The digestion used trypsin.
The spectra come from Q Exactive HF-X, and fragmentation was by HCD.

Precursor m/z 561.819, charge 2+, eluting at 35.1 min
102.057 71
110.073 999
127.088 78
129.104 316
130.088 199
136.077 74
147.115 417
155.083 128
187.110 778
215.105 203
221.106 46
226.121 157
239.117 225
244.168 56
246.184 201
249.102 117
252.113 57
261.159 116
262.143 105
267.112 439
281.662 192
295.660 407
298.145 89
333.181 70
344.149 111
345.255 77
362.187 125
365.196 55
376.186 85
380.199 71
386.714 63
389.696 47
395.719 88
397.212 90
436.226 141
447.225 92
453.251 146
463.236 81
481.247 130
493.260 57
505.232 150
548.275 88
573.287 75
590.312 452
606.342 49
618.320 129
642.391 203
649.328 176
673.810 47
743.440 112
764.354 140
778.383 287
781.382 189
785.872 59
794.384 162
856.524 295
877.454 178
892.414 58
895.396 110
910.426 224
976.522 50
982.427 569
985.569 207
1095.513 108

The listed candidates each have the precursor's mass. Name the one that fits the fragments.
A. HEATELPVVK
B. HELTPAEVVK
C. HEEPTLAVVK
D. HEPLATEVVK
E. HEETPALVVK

Final answer: B, HELTPAEVVK. Matched b and y ions: 10 for A, 14 for B, 10 for C, 12 for D and 10 for E.

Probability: 0.99
Annotated peaks:
- imm H, 110.073
- b2, 267.112
- y1, 147.115
- y1-H2O, 129.104
- y8, 856.524
- b7, 778.383
- a2, 239.117
- y9, 985.569
- y6, 642.391
- y2, 246.184
- y1-NH3, 130.088
- b8, 877.454
- a4, 453.251
- b4, 481.247
- b3-H2O, 362.187
- b2-H2O, 249.102
- y7, 743.440
- internal PAEV, 397.212
- internal PAE, 298.145
- b4-H2O, 463.236
- y3, 345.255
- imm E, 102.057
- b3, 380.199
- b9, 976.522
- b7²⁺, 389.696
Likely interfering peptide: DVEYIEDNK, 2+, precursor 562.76. Ions: b2 215.105, y2 261.159, b3 344.149, y3 376.186, y4 505.232, y5 618.320, y6 781.382, y7 910.426